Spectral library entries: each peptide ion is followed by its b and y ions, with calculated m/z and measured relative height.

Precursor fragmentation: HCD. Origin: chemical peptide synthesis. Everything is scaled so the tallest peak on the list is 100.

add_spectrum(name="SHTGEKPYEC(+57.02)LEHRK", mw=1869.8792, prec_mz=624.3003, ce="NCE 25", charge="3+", productMz=[147.1128, 225.0982, 326.1459, 440.2728, 569.3154, 616.2980, 682.3995, 773.3776, 823.9014, 842.4301, 1231.5889], rel=[7, 42, 8, 5, 5, 7, 6, 28, 100, 4, 5], ann=["y1+", "b2+", "b3+", "y3+", "y4+", "y9++", "y5+", "y12++", "y13++", "y6+", "y9+"])

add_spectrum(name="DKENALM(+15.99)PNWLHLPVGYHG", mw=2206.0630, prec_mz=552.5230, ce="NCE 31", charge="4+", productMz=[213.0982, 244.1292, 315.1557, 336.1716, 371.6978, 373.1718, 376.1616, 409.6893, 433.1830, 440.2272, 463.9069, 487.2147, 496.7693, 532.2514, 558.2518, 589.8089, 629.3042, 646.8304, 655.3210, 671.3359, 695.3568, 742.3882, 768.8745, 879.4471, 992.5312, 1178.6106], rel=[50, 4, 23, 8, 3, 3, 4, 5, 16, 8, 7, 10, 3, 9, 86, 14, 97, 10, 6, 59, 100, 24, 8, 30, 11, 17], ann=["y2+", "b2+", "y6++", "b6++", "y7++", "b3+", "y3+", "b7++", "y4+", "y8++", "y12+++", "b4+", "y9++", "y5+", "b5+", "y10++", "y6+", "y11++", "y17+++", "b6+", "y12++", "y7+", "y13++", "y8+", "y9+", "y10+"])

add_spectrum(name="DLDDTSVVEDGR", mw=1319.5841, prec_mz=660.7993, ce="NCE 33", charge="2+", productMz=[175.1190, 229.1183, 232.1404, 344.1452, 347.1674, 459.1722, 476.2100, 560.2198, 575.2784, 647.2519, 674.3468, 761.3788, 845.3887, 862.4265, 977.4534, 1092.4803], rel=[12, 67, 79, 29, 27, 14, 43, 11, 100, 3, 50, 91, 1, 60, 47, 87], ann=["y1+", "b2+", "y2+", "b3+", "y3+", "b4+", "y4+", "b5+", "y5+", "b6+", "y6+", "y7+", "b8+", "y8+", "y9+", "y10+"])

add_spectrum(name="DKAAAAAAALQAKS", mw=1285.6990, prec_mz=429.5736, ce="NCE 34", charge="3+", productMz=[106.0499, 234.1448, 244.1292, 264.6425, 273.6659, 300.1610, 305.1819, 309.1845, 315.1663, 335.6796, 344.7030, 371.1981, 386.2034, 427.7402, 433.2405, 457.2405, 528.2776, 546.3246, 591.3355, 599.3148, 617.3617, 670.3519, 688.3988, 741.3890, 759.4359, 854.4730], rel=[29, 40, 8, 6, 18, 17, 50, 2, 12, 13, 2, 4, 26, 1, 52, 55, 100, 53, 1, 85, 45, 38, 24, 18, 6, 1], ann=["y1+", "y2+", "b2+", "b6++", "y5++", "b7++", "y3+", "y6++", "b3+", "b8++", "y7++", "b9++", "b4+", "b10++", "y4+", "b5+", "b6+", "y5+", "b13++", "b7+", "y6+", "b8+", "y7+", "b9+", "y8+", "b10+"])

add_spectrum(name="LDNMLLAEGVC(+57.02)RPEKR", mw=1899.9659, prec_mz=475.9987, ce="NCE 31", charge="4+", productMz=[175.1190, 229.1183, 303.2139, 343.1612, 343.2088, 401.2084, 423.2242, 472.7584, 474.2017, 476.5978, 501.2691, 529.3093, 558.2922, 565.7904, 587.2858, 601.3090, 657.8510, 700.3698, 714.3930, 779.9133, 957.4710], rel=[19, 6, 18, 20, 3, 2, 14, 5, 21, 3, 70, 5, 1, 61, 16, 100, 37, 5, 10, 2, 2], ann=["y1+", "b2+", "y2+", "b3+", "y5++", "y10+++", "y6++", "y7++", "b4+", "y12+++", "y8++", "y4+", "y14+++", "y9++", "b5+", "y10++", "y11++", "b6+", "y12++", "y13++", "b9+"])

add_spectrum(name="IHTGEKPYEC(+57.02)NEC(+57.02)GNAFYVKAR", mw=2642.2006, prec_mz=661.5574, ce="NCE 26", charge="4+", productMz=[251.1503, 318.6950, 352.1979, 374.2510, 427.7478, 473.3195, 513.2800, 636.3828, 657.8166, 729.8195, 764.6772, 783.4512, 794.8534, 798.3598, 895.3671, 930.8856, 989.4327, 1025.5527, 1185.5834], rel=[66, 9, 11, 16, 10, 15, 9, 36, 95, 8, 9, 18, 14, 100, 12, 12, 11, 12, 8], ann=["b2+", "y5++", "b3+", "y3+", "y7++", "y4+", "y9++", "y5+", "y11++", "b12++", "y19+++", "y6+", "y13++", "y20+++", "b15++", "b16++", "y16++", "y9+", "y10+"])

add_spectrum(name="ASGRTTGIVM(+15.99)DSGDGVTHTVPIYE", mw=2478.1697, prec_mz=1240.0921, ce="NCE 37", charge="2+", productMz=[148.0604, 311.1237, 372.1990, 424.2078, 473.2467, 521.2606, 574.2944, 620.3290, 631.3158, 711.3199, 744.3999, 811.3779, 843.4683, 858.4356, 879.9074, 930.4313, 979.9655, 990.5037, 1105.5306, 1364.6111, 1421.6326, 1520.7009, 1621.7487], rel=[6, 100, 21, 6, 8, 61, 8, 8, 11, 11, 42, 7, 51, 12, 21, 29, 6, 10, 45, 27, 9, 21, 15], ann=["y1+", "y2+", "b4+", "y3+", "b5+", "y4+", "b6+", "y5+", "b7+", "b15++", "b8+", "b17++", "b9+", "y7+", "b18++", "b19++", "b20++", "b10+", "b11+", "b14+", "b15+", "b16+", "b17+"])

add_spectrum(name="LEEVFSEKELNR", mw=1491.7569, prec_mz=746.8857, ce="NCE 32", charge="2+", productMz=[175.1190, 243.1339, 289.1619, 372.1765, 402.2459, 438.2327, 471.2449, 511.7669, 531.2885, 561.3011, 618.3134, 625.8224, 659.3835, 690.3437, 788.4261, 875.4581, 1022.5266, 1121.5950, 1250.6376], rel=[10, 68, 4, 68, 12, 7, 17, 21, 19, 26, 3, 27, 31, 23, 22, 80, 100, 22, 27], ann=["y1+", "b2+", "y2+", "b3+", "y3+", "y7++", "b4+", "y8++", "y4+", "y9++", "b5+", "y10++", "y5+", "y11++", "y6+", "y7+", "y8+", "y9+", "y10+"])

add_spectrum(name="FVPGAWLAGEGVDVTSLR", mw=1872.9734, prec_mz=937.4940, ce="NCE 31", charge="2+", productMz=[175.1190, 247.1441, 288.2030, 375.2350, 401.2183, 472.2554, 476.2827, 575.3511, 608.8303, 658.3348, 690.3781, 701.8699, 737.3884, 771.4188, 789.4465, 814.4255, 842.4559, 846.4680, 863.9598, 899.4774, 975.5106, 1028.5200, 1032.5320, 1085.5415, 1103.5691, 1216.6532, 1402.7325, 1473.7697, 1530.7911, 1627.8439], rel=[7, 5, 1, 4, 1, 4, 8, 25, 1, 3, 10, 2, 1, 2, 4, 73, 2, 36, 1, 1, 12, 1, 80, 2, 100, 51, 24, 5, 7, 19], ann=["y1+", "b2+", "y2+", "y3+", "b4+", "b5+", "y4+", "y5+", "y12++", "b6+", "y6+", "y13++", "y14++", "b7+", "y7+", "y16++", "b8+", "y8+", "y17++", "b9+", "y9+", "b10+", "y10+", "b11+", "y11+", "y12+", "y13+", "y14+", "y15+", "y16+"])

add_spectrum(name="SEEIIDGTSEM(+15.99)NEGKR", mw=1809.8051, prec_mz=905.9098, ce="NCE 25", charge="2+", productMz=[175.1190, 217.0819, 346.1245, 360.2354, 459.2086, 489.2780, 562.7537, 572.2926, 603.3209, 620.2672, 676.8091, 687.3196, 733.3512, 744.3410, 750.3563, 797.8725, 845.3887, 862.3938, 879.3989, 966.4309, 1061.4634, 1067.4786, 1124.5001, 1239.5270, 1352.6111, 1451.5842, 1465.6952, 1636.7007], rel=[18, 15, 72, 10, 80, 5, 16, 31, 7, 10, 36, 38, 34, 3, 12, 42, 7, 3, 15, 33, 4, 8, 100, 92, 50, 10, 3, 7], ann=["y1+", "b2+", "b3+", "y3+", "b4+", "y4+", "y10++", "b5+", "y5+", "y11++", "y12++", "b6+", "y13++", "b7+", "y6+", "y14++", "b8+", "y15++", "y7+", "y8+", "b10+", "y9+", "y10+", "y11+", "y12+", "b13+", "y13+", "b15+"])

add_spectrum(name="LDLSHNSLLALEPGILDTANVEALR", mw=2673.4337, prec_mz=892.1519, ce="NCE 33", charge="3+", productMz=[175.1190, 229.1183, 288.2030, 351.2007, 359.2401, 384.1878, 440.7298, 488.2827, 497.2718, 532.7904, 566.2933, 587.3511, 589.3324, 636.3513, 653.8537, 680.3362, 684.8777, 701.3940, 767.3682, 772.4312, 873.4789, 880.4523, 988.5058, 993.5364, 1064.5735, 1101.5898, 1177.6576, 1214.6740, 1271.6954, 1306.7002, 1368.7482, 1460.7744, 1497.7908], rel=[15, 8, 5, 13, 20, 2, 7, 22, 17, 17, 8, 10, 5, 4, 4, 11, 94, 30, 19, 31, 62, 47, 99, 49, 84, 88, 31, 11, 20, 57, 100, 4, 5], ann=["y1+", "b2+", "y2+", "y6++", "y3+", "b7++", "b8++", "y4+", "b9++", "b10++", "b5+", "y5+", "b11++", "y12++", "b12++", "b6+", "y13++", "y6+", "b7+", "y7+", "y8+", "b8+", "y9+", "b9+", "b10+", "y10+", "b11+", "y11+", "y12+", "b12+", "y13+", "b14+", "y14+"])

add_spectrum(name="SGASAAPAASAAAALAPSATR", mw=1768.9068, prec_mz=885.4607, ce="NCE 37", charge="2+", productMz=[145.0608, 175.1190, 216.0979, 303.1299, 374.1670, 445.2041, 531.2885, 602.3256, 715.4097, 786.4468, 842.4003, 857.4839, 928.5211, 999.5582, 1086.5902, 1157.6273, 1228.6644, 1325.7172, 1396.7543], rel=[9, 23, 19, 4, 10, 6, 35, 23, 17, 20, 4, 20, 18, 20, 24, 14, 11, 100, 13], ann=["b2+", "y1+", "b3+", "b4+", "b5+", "b6+", "y5+", "y6+", "y7+", "y8+", "b11+", "y9+", "y10+", "y11+", "y12+", "y13+", "y14+", "y15+", "y16+"])

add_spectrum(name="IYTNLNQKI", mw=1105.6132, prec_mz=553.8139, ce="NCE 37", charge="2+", productMz=[132.1019, 260.1969, 277.1547, 378.2024, 388.2554, 488.2665, 492.2453, 502.2984, 605.3293, 615.3824, 729.4254, 830.4730, 975.5258, 993.5364], rel=[11, 80, 74, 9, 29, 5, 16, 63, 4, 33, 42, 100, 10, 39], ann=["y1+", "y2+", "b2+", "b3+", "y3+", "b8++", "b4+", "y4+", "b5+", "y5+", "y6+", "y7+", "b8+", "y8+"])